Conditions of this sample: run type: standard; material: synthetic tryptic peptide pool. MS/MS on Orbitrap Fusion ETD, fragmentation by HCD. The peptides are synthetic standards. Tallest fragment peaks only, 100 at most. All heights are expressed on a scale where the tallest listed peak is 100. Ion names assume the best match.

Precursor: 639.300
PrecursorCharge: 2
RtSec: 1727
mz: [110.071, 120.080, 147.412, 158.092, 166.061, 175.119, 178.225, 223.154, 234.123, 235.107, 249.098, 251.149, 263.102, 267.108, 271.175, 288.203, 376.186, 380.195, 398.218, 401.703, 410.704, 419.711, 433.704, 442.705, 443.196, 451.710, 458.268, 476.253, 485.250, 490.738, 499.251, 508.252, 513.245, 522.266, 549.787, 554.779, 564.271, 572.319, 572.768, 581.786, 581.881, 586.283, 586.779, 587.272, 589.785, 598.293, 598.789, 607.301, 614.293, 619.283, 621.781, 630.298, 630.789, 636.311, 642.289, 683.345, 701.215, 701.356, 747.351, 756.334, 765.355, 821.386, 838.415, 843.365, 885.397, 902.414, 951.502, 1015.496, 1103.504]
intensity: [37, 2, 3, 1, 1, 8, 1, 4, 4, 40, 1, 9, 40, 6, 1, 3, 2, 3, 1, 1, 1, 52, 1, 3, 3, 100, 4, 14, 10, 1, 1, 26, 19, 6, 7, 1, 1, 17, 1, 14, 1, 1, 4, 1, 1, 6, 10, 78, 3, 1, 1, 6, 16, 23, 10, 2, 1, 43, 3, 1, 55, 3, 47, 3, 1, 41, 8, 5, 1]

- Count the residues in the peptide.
  Residue count: 10.

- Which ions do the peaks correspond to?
  175.119  y1 +R
288.203  y2 +L
522.266  y4 +SM[Oxidation]
636.311  y5 +N
765.355  y6 +E
902.414  y7 +H
451.710  y7++
1015.496  y8 +L
508.252  y8++
581.786  y9++ +F
263.102  b2 +DF
376.186  b3 +L
513.245  b4 +H
642.289  b5 +E
756.334  b6 +N
843.365  b7 +S
158.092  y1-NH3
271.175  y2-NH3
458.268  y4-CH4SO
572.319  y5-CH4SO
619.283  y5-NH3
701.356  y6-CH4SO
747.351  y6-H2O
838.415  y7-CH4SO
419.711  y7-CH4SO++
442.705  y7-H2O++
443.196  y7-NH3++
951.502  y8-CH4SO
476.253  y8-CH4SO++
499.251  y8-H2O++
549.787  y9-CH4SO++
235.107  a2
485.250  a4
614.293  a5
607.301  prec-CH4SO++
630.298  prec-H2O++
630.789  prec-NH3++
223.154  internal LH-CO
249.098  internal HE-H2O
251.149  internal LH
267.108  internal HE
380.195  internal LHE
398.218  internal FLH
110.071  imm. H
120.080  imm. F

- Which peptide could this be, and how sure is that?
  DFLHENSM[Oxidation]LR - 0.99

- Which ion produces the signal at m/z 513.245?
  The peak at m/z 513.245 is b4: the first 4 residues (DFLH), charge 1+.

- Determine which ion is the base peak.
  That peak, m/z 451.710, is y7++: the last 7 residues (HENSMLR), charge 2+.

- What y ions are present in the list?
  y1, y2, y4, y5, y6, y7, y8 and y9.

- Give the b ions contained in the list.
  b2, b3, b4, b5, b6 and b7.